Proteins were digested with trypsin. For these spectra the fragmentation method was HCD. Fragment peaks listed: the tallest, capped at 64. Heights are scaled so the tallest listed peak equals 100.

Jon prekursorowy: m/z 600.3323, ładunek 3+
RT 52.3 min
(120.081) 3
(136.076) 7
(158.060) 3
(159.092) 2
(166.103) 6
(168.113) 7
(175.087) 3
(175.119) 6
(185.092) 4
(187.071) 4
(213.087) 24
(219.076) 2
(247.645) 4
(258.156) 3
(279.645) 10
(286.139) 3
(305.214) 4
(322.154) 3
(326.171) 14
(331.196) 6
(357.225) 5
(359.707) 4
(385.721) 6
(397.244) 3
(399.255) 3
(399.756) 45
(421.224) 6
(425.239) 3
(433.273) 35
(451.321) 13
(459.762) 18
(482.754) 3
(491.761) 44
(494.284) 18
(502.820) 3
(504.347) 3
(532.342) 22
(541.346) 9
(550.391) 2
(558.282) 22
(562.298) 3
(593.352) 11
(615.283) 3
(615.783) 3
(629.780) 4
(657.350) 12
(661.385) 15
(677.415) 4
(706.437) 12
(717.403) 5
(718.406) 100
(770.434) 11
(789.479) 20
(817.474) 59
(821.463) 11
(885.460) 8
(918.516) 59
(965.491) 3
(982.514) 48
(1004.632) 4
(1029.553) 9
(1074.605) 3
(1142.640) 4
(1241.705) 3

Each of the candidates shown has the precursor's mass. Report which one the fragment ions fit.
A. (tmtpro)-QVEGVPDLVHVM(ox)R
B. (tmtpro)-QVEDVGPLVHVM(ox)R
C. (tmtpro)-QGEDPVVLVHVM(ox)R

(tmtpro)-QVEGVPDLVHVM(ox)R, option A. Matching the b and y ions to the spectrum gives 19 for A, 14 for B and 12 for C.

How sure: 99%
Labelled peaks: y1 (175.119) | int(PD-CO) (185.092) | int(EG) (187.071) | int(PD) (213.087) | y4-CH4SO++ (247.645) | y2-CH4SO (258.156) | y4++ (279.645) | int(VEG) (286.139) | cleaved tag (305.214) | y2 (322.154) | int(PDL) (326.171) | y3-CH4SO (357.225) | y6++ (385.721) | y3 (421.224) | int(VPDL) (425.239) | b1 (433.273) | y8-CH4SO++ (459.762) | y8-H2O++ (482.754) | y8++ (491.761) | y4-CH4SO (494.284) | a2 (504.347) | b2 (532.342) | y4 (558.282) | int(PDLVH) (562.298) | y5-CH4SO (593.352) | y5 (657.350) | b3 (661.385) | y6-CH4SO (706.437) | b4 (718.406) | y6 (770.434) | a5 (789.479) | b5 (817.474) | y7-CH4SO (821.463) | y7 (885.460) | y8-CH4SO (918.516) | y8-NH3 (965.491) | y8 (982.514) | b7 (1029.553) | y10-CH4SO (1074.605) | b8 (1142.640) | b9 (1241.705)